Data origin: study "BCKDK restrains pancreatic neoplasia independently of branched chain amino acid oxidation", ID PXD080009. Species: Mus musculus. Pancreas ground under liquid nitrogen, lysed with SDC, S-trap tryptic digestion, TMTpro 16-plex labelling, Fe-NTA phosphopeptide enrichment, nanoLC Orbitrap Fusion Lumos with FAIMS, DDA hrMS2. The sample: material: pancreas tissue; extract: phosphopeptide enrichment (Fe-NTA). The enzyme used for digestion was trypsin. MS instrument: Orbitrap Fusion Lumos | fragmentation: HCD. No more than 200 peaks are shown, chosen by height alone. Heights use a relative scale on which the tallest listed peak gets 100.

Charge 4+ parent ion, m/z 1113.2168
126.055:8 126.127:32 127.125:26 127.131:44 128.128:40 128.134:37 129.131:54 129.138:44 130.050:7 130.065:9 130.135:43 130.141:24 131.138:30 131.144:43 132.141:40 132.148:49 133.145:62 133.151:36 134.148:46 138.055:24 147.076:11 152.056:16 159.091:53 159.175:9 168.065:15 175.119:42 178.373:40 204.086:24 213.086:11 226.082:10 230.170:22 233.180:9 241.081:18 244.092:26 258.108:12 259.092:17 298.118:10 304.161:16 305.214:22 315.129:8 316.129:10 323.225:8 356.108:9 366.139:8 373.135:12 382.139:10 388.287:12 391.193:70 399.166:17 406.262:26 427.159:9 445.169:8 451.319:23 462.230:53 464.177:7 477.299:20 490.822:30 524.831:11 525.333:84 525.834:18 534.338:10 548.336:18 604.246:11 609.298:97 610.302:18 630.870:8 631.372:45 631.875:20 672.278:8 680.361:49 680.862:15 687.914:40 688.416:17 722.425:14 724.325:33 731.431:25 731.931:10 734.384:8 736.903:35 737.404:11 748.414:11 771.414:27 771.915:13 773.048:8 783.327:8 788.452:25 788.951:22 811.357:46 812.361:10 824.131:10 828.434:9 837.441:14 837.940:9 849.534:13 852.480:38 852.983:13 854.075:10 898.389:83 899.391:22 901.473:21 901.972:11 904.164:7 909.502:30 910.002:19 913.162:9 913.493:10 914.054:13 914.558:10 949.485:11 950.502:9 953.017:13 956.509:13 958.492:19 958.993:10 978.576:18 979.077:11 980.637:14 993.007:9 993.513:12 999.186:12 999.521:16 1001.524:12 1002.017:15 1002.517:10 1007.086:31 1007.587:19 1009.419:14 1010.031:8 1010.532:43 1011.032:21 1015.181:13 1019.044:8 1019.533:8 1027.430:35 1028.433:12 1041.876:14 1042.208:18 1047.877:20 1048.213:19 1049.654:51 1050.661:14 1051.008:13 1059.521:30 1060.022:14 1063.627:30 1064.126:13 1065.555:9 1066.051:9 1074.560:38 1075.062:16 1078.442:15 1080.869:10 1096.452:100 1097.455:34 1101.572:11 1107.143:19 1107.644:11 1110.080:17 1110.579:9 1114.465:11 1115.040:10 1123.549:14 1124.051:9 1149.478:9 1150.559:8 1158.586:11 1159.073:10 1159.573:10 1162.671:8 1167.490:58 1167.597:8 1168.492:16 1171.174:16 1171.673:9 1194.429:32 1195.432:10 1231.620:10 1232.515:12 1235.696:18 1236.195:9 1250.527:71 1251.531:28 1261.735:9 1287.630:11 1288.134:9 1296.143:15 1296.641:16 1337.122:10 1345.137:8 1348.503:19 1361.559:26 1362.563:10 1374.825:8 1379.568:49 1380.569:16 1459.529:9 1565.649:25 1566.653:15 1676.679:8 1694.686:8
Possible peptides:
1. [+304.2071]-TAAK[+304.2071]S[+79.9663]PDLSNQNSDQANEEWET[+79.9663]AS[+79.9663]ESSDFASER, 0.98
Modified residues: a TMTpro tag on the N-terminus, a TMTpro tag on K4, phosphorylation on S5, phosphorylation on T22 and phosphorylation on S24
Chemical formula: C162[13C]14H274N45[15N]4O79P3
Monoisotopic mass: 4448.8493 Da
Intensity explained: 69%
Bonds covered: 23 of 32
Source protein: Protein PRRC2A (Prrc2a, Q7TSC1)
Taxon: Mus musculus
Measured neutral mass: 4448.838 Da
Residues the ladder does not order: S5-D7, S9-N10, S13-D14, N17-E19, W20-A23
Peaks accounted for: 126.13 reporter, 127.13 reporter, 127.13 reporter, 128.13 reporter, 128.13 reporter, 129.13 reporter, 129.14 reporter, 130.14 reporter, 130.14 reporter, 131.14 reporter, 131.14 reporter, 132.14 reporter, 132.15 reporter, 133.15 reporter, 133.15 reporter, 134.15 reporter, 159.09 W immonium, 175.12 y1, 213.09 int PD, 241.08 int EE-H2O, 244.09 int DQ, 259.09 int EE, 298.12 int EW-H2O, 304.16 y2, 305.21 tag ion, 315.13 int DQA, 316.13 int EW, 373.14 int NEE, 391.19 y3, 406.26 b1, 427.16 int EEW-H2O, 445.17 int EEW, 462.23 y4, 477.30 b2, 490.82 b4^2, 525.33 b5-H3PO4^2, 525.83 b5-H3PO4^2+i, 548.34 b3, 609.30 y5, 610.30 y5+i, 631.37 b7-H3PO4^2, 631.88 b7-H3PO4^2+i, 680.36 b7^2, 680.86 b7^2+i, 687.91 b8-H3PO4^2, 688.42 b8-H3PO4^2+i, 724.33 y6, 731.43 b9-H3PO4^2, 731.93 b9-H3PO4^2+i, 736.90 b8^2, 737.40 b8^2+i, 771.41 b9-H2O^2, 771.92 b9-H2O^2+i, 788.45 b10-H3PO4^2, 788.95 b10-H3PO4^2+i, 811.36 y7, 812.36 y7+i, 828.43 b10-H2O^2, 837.44 b10^2, 837.94 b10^2+i, 852.48 b11-H3PO4^2, 852.98 b11-H3PO4^2+i, 898.39 y8, 899.39 y8+i, 901.47 b11^2, 901.97 b11^2+i, 909.50 b12-H3PO4^2, 910.00 b12-H3PO4^2+i, 949.49 b12-H2O^2, 953.02 b13-H3PO4^2, 958.49 b12^2, 958.99 b12^2+i, 980.64 b4, 993.01 b13-H2O^2, 993.51 b13-H2O^2+i, 1009.42 y9-H2O, 1010.53 b14-H3PO4^2, 1011.03 b14-H3PO4^2+i, 1027.43 y9, 1028.43 y9+i, 1049.65 b5-H3PO4, 1050.66 b5-H3PO4+i, 1051.01 b14-NH3^2, 1059.52 b14^2, 1060.02 b14^2+i, 1074.56 b15-H3PO4^2, 1075.06 b15-H3PO4^2+i, 1096.45 y10-H3PO4, 1097.46 y10-H3PO4+i, 1110.08 b16-H3PO4^2, 1110.58 b16-H3PO4^2+i, 1115.04 b15-NH3^2, 1123.55 b15^2, 1124.05 b15^2+i, 1150.56 b16-NH3^2, 1159.07 b16^2, 1159.57 b16^2+i, 1167.49 y11-H3PO4, 1168.49 y11-H3PO4+i, 1194.43 y10, 1195.43 y10+i, 1231.62 b18-H3PO4^2, 1261.74 b7-H3PO4, 1296.14 b19-H3PO4^2, 1296.64 b19-H3PO4^2+i, 1345.14 b19^2, 1348.50 y12-H3PO4, 1374.83 b8-H3PO4